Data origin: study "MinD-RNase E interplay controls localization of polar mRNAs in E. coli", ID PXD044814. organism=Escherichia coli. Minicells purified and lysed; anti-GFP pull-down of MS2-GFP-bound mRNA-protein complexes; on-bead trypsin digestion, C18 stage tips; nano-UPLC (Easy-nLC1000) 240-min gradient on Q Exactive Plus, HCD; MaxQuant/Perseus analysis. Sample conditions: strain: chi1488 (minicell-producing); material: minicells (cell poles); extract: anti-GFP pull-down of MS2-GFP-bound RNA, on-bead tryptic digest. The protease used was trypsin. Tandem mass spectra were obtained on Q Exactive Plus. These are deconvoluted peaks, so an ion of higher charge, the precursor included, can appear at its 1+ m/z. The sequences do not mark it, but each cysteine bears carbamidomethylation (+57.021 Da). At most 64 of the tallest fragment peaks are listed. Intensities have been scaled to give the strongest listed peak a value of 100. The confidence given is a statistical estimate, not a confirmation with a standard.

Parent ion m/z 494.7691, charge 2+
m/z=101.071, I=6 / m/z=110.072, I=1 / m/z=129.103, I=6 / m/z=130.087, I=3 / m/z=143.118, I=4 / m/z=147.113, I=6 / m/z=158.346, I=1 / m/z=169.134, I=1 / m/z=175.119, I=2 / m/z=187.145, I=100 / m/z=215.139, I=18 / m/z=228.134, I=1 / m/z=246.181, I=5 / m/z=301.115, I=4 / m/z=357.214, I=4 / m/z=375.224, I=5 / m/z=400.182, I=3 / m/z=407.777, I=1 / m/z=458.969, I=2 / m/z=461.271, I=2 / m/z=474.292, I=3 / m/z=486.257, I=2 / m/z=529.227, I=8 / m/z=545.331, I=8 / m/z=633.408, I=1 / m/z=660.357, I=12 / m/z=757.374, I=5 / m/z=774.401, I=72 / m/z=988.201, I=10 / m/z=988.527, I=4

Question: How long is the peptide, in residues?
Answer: 9 residues.

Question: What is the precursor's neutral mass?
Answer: 987.524 Da, which is the difference m/z − 1.00728 multiplied by 2.

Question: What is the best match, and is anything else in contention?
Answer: {"TLNDAVEVK": "very strong, 99%"}

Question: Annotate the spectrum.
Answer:
a2+: 187.145
y7+: 774.401
b2+: 215.139
y6+: 660.357
y5+: 545.331
y1+: 147.113
y1-H2O+: 129.103
y3+: 375.224
y7-NH3+: 757.374
y2+: 246.181
int. NDA: 301.115
p+: 988.527
y3-H2O+: 357.214
y1-NH3+: 130.087
int. NDAV: 400.182
y4+: 474.292
p-NH3++: 486.257
int. LN: 228.134